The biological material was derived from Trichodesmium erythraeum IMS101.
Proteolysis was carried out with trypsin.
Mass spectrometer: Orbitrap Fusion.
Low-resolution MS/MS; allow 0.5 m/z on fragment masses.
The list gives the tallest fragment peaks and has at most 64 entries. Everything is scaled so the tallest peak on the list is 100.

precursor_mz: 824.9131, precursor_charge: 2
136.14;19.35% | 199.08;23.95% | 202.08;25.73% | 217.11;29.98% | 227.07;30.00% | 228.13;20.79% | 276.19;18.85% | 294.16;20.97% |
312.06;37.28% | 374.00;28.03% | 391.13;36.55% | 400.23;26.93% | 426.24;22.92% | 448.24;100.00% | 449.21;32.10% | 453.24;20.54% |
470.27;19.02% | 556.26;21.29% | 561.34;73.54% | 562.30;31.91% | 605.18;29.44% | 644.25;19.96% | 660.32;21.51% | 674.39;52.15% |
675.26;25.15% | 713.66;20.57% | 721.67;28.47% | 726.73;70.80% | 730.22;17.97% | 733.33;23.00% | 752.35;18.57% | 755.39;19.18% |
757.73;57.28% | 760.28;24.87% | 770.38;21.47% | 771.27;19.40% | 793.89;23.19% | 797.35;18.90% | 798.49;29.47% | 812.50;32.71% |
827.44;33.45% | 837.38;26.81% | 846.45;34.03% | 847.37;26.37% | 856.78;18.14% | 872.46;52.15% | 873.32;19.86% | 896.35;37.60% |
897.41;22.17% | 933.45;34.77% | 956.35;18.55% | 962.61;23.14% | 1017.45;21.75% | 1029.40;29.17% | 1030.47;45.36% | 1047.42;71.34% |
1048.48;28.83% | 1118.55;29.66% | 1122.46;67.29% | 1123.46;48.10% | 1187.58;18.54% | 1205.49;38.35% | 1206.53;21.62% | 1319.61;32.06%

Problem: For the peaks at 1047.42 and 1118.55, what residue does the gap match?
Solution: With a residue mass of 71.04, alanine (A) matches the gap of 71.13.

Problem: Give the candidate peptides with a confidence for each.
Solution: DTINSANSGDILGPFK [very strong, 99%]

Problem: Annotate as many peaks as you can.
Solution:
y4: 448.24
y5: 561.34
y10: 1047.42
y6: 674.39
y12: 1205.49
b3-H2O: 312.06
y3: 391.13
y9: 933.45
y8: 846.45
y4+i: 449.21
y13: 1319.61
y5+i: 562.30
b2: 217.11
y11: 1118.55
y10+i: 1048.48
y6+i: 675.26
b2-H2O: 199.08
b4-H2O: 426.24
y12+i: 1206.53
y13^2: 660.32
y2: 294.16
y2-H2O: 276.19
y12-H2O: 1187.58

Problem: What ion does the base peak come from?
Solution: The peak at m/z 448.24 belongs to y4, i.e. the last 4 residues (GPFK), charge 1+.

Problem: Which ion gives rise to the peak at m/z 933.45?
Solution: Identity of m/z 933.45: y9 - the last 9 residues (SGDILGPFK), charge 1+.

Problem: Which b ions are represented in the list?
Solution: b2.